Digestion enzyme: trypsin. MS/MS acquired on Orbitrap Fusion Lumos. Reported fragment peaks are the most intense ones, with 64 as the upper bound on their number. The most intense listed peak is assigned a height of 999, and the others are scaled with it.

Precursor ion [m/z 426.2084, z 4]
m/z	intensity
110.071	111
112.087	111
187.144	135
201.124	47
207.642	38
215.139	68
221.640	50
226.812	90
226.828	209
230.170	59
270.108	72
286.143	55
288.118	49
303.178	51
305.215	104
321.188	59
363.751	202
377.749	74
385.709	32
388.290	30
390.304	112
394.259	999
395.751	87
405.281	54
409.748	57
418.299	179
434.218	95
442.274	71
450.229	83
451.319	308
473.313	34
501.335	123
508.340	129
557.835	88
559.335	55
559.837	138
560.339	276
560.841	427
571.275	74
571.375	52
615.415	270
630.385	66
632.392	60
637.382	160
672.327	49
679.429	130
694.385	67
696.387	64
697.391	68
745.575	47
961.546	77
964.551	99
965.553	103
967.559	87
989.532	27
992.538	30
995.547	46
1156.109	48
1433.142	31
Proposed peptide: [+304.2071]-HAQEEMTHMQR 0.90
Modifications: a TMTpro tag on the N-terminus
Error: -0.1 ppm
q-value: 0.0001
Residues whose order the peaks leave open: A2-Q3, Q10-R11
Matched peaks: 110.07 H immonium, 112.09 R-NH3 immonium, 221.64 b1^2, 286.14 y4^2, 303.18 y2, 305.22 whole tag, 321.19 b3^2, 385.71 b4^2, 434.22 y3, 442.27 b1, 450.23 b5^2, 571.28 y4, 672.33 y5